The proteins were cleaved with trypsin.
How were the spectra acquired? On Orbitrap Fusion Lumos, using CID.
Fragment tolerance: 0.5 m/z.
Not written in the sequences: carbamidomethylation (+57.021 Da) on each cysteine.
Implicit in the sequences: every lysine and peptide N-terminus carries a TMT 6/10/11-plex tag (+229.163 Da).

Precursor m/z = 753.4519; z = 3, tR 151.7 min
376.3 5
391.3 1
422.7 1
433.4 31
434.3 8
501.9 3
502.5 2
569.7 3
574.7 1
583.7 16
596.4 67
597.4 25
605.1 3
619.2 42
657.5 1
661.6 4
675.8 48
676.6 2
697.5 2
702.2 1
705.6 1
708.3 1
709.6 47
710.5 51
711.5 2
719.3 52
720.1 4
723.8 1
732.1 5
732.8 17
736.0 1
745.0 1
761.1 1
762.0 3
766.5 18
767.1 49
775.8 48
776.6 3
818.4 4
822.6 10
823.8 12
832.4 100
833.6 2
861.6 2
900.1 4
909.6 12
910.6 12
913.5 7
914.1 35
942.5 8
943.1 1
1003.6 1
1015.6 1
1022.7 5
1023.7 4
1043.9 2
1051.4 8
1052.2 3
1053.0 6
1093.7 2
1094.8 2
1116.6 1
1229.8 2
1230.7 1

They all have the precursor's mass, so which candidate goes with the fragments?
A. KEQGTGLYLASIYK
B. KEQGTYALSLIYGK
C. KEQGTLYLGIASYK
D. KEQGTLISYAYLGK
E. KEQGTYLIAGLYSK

B. For the b and y ions, the match counts are 5 for A, 19 for B, 7 for C, 10 for D and 9 for E.

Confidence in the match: high, 99%
Fragment assignments:
y1 376.3
y2 433.4
y2 M+1 434.3
b5++ 501.9
b6++ 583.7
y3 596.4
y3 M+1 597.4
b7++ 619.2
b8++ 675.8
y4 709.6
b9++ 719.3
b10-H2O++ 766.5
b10++ 775.8
y5 822.6
b11++ 832.4
y6 909.6
b12++ 913.5
b13++ 942.5
y7 1022.7
y8 1093.7